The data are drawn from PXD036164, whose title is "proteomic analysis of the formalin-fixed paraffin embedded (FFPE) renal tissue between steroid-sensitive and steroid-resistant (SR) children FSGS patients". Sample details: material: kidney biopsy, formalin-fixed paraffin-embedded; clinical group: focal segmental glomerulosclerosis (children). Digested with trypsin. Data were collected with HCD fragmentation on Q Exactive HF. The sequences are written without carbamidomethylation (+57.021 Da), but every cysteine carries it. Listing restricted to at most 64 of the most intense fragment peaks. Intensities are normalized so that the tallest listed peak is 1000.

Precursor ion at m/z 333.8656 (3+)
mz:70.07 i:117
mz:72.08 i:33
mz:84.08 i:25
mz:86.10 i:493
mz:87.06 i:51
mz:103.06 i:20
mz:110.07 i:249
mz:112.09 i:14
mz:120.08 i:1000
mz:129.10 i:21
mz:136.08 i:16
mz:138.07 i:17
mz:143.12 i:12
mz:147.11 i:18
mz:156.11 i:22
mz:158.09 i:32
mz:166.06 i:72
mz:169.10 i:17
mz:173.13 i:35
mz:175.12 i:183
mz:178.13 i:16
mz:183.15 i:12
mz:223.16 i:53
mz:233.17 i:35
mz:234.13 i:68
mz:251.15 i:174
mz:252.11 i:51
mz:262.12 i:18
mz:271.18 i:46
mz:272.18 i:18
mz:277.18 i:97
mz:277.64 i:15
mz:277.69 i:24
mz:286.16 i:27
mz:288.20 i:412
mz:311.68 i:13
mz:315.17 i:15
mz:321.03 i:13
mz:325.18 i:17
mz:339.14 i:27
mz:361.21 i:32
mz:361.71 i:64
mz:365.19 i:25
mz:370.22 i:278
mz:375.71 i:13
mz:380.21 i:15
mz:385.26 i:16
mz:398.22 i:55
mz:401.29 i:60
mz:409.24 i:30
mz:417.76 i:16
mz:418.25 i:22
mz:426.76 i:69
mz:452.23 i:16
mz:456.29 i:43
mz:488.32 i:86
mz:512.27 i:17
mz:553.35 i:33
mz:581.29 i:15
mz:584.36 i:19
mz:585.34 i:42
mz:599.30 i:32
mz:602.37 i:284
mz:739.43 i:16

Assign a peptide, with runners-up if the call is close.
#1 FLHNSILR 0.90
#2 HLFNIISR 0.05
The evidence is split between these peptides.

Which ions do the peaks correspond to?
175.12 -> y1, 288.20 -> y2, 401.29 -> y3, 488.32 -> y4, 602.37 -> y5, 739.43 -> y6, 370.22 -> y6++, 426.76 -> y7++, 398.22 -> b3, 512.27 -> b4, 599.30 -> b5, 158.09 -> y1-NH3, 271.18 -> y2-NH3, 584.36 -> y5-H2O, 585.34 -> y5-NH3, 361.21 -> y6-H2O++, 361.71 -> y6-NH3++, 417.76 -> y7-H2O++, 418.25 -> y7-NH3++, 380.21 -> b3-H2O, 581.29 -> b5-H2O, 223.16 -> int. LH-CO, 251.15 -> int. LH, 339.14 -> int. HNS, 365.19 -> int. LHN, 452.23 -> int. LHNS, 86.10 -> immonium L/I, 87.06 -> immonium N, 110.07 -> immonium H, 112.09 -> immonium R-NH3, 120.08 -> immonium F

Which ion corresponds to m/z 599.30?
Peak at m/z 599.30, assigned b5: the first 5 residues (FLHNS), charge 1+.

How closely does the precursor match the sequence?
Error in ppm: +8.8 (calculated m/z 333.8627).

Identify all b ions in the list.
b3, b4 and b5.

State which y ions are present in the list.
y1, y2, y3, y4, y5, y6 and y7.